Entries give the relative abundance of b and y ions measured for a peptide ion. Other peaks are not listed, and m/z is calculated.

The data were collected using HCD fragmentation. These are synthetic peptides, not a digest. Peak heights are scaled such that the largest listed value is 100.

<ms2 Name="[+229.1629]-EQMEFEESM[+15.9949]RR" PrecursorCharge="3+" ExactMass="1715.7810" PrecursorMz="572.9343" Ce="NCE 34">
<peak_mz>166.114 175.119 283.147 331.220 347.669 359.213 485.724 487.271 565.287 618.312 679.795 747.354 771.842 894.423 1023.465 1152.508</peak_mz>
<RelativeIntensity>10 59 30 10 32 19 33 70 4 58 5 100 8 23 19 10</RelativeIntensity>
<annotation>"y2²⁺" "y1" "y4²⁺" "y2" "y5²⁺" "b1" "y7²⁺" "b2" "y4" "b3" "y10²⁺" "b4" "b10²⁺" "b5" "b6" "b7"</annotation>
</ms2>

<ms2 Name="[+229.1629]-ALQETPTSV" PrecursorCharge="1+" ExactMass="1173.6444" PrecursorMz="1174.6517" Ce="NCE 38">
<peak_mz>205.118 301.207 306.166 403.219 414.291 504.266 542.350 671.393 772.440</peak_mz>
<RelativeIntensity>4 100 3 11 68 3 64 61 15</RelativeIntensity>
<annotation>"y2" "b1" "y3" "y4" "b2" "y5" "b3" "b4" "b5"</annotation>
</ms2>

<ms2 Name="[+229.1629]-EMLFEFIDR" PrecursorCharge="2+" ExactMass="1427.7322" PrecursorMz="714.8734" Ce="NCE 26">
<peak_mz>175.119 290.146 359.213 490.253 550.298 603.337 679.341 750.406 826.409 879.448 939.493 1026.517 1070.534 1139.601 1254.628</peak_mz>
<RelativeIntensity>100 3 21 12 36 17 5 12 11 53 8 21 23 14 77</RelativeIntensity>
<annotation>"y1" "y2" "b1" "b2" "y4" "b3" "y5" "b4" "y6" "b5" "y7" "b6" "y8" "b7" "b8"</annotation>
</ms2>

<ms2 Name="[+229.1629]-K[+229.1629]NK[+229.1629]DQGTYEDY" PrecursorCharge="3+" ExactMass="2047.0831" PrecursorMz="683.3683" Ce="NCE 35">
<peak_mz>182.081 294.218 297.108 351.239 426.151 529.868 587.382 651.411 679.922 730.445 811.977 875.342 876.498 934.012</peak_mz>
<RelativeIntensity>64 9 38 6 2 9 100 17 19 30 15 2 17 21</RelativeIntensity>
<annotation>"y1" "b1²⁺" "y2" "b2²⁺" "y3" "b3²⁺" "b4²⁺" "b5²⁺" "b6²⁺" "b7²⁺" "b8²⁺" "y7" "b9²⁺" "b10²⁺"</annotation>
</ms2>

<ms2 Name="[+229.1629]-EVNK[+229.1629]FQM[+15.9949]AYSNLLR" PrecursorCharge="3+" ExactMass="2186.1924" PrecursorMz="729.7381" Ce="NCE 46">
<peak_mz>175.119 288.203 359.213 401.287 458.281 465.295 515.330 538.829 572.324 602.362 602.858 676.376 711.894 765.425 836.462</peak_mz>
<RelativeIntensity>100 13 74 10 25 38 12 27 24 12 41 4 3 9 15</RelativeIntensity>
<annotation>"y1" "y2" "b1" "y3" "b2" "b4²⁺" "y4" "b5²⁺" "b3" "y5" "b6²⁺" "b7²⁺" "b8²⁺" "y6" "y7"</annotation>
</ms2>

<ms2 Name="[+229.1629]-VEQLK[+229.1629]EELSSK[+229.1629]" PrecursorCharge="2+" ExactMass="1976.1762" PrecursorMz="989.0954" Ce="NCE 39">
<peak_mz>329.239 376.276 458.281 463.308 528.845 550.340 586.340 593.366 639.887 657.887 663.424 696.429 699.424 714.429 757.945 760.458 792.466 801.461 824.980 921.509 1056.682 1185.724 1278.767 1314.767 1391.851 1427.851 1514.883 1519.910 1648.952</peak_mz>
<RelativeIntensity>85 81 100 65 8 83 99 17 25 35 64 15 51 14 10 29 49 5 40 48 37 36 25 39 12 21 8 5 9</RelativeIntensity>
<annotation>"b1" "y1" "b2" "y2" "b5²⁺" "y3" "b3" "b6²⁺" "y7²⁺" "b7²⁺" "y4" "y8²⁺" "b4" "b8²⁺" "b9²⁺" "y9²⁺" "y5" "b10²⁺" "y10²⁺" "y6" "b5" "b6" "y7" "b7" "y8" "b8" "b9" "y9" "y10"</annotation>
</ms2>

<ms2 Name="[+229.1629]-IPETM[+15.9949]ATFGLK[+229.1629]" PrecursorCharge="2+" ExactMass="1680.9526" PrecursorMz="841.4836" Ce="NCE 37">
<peak_mz>343.254 376.276 440.307 489.360 546.381 569.350 670.397 693.450 794.497 865.534 1339.713</peak_mz>
<RelativeIntensity>100 29 2 7 23 5 3 15 10 7 3</RelativeIntensity>
<annotation>"b1" "y1" "b2" "y2" "y3" "b3" "b4" "y4" "y5" "y6" "y10"</annotation>
</ms2>

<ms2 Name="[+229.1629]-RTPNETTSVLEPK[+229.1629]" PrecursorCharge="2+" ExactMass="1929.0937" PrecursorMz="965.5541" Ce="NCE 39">
<peak_mz>376.276 386.271 473.328 487.319 558.796 584.372 602.371 608.330 664.872 698.415 715.455 729.393 827.457 901.556 1116.585 1215.653 1328.737 1457.780</peak_mz>
<RelativeIntensity>25 14 100 5 7 8 8 5 2 2 6 4 7 5 2 2 4 9</RelativeIntensity>
<annotation>"y1" "b1" "y2" "b2" "b8²⁺" "b3" "y3" "b9²⁺" "b10²⁺" "b4" "y4" "b11²⁺" "b5" "y6" "b8" "b9" "b10" "b11"</annotation>
</ms2>

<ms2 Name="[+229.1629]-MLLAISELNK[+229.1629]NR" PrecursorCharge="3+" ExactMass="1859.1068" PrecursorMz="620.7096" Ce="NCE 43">
<peak_mz>175.119 289.162 323.714 361.211 380.735 437.277 474.295 501.798 545.314 587.379 601.856 637.375 646.420 658.416 693.917 750.459 760.463 771.500 786.483 843.505 858.532 873.547 987.575 1002.589 1089.621 1100.659 1202.705 1214.702 1273.743 1386.827 1499.911</peak_mz>
<RelativeIntensity>38 9 4 87 5 36 89 3 8 89 8 18 4 100 15 15 8 19 1 10 10 11 9 6 24 3 11 3 14 6 2</RelativeIntensity>
<annotation>"y1" "y2" "y3²⁺" "b1" "y4²⁺" "y5²⁺" "b2" "y6²⁺" "y7²⁺" "b3" "y8²⁺" "y9²⁺" "y3" "b4" "y10²⁺" "y11²⁺" "y4" "b5" "b10²⁺" "b11²⁺" "b6" "y5" "b7" "y6" "y7" "b8" "y8" "b9" "y9" "y10" "y11"</annotation>
</ms2>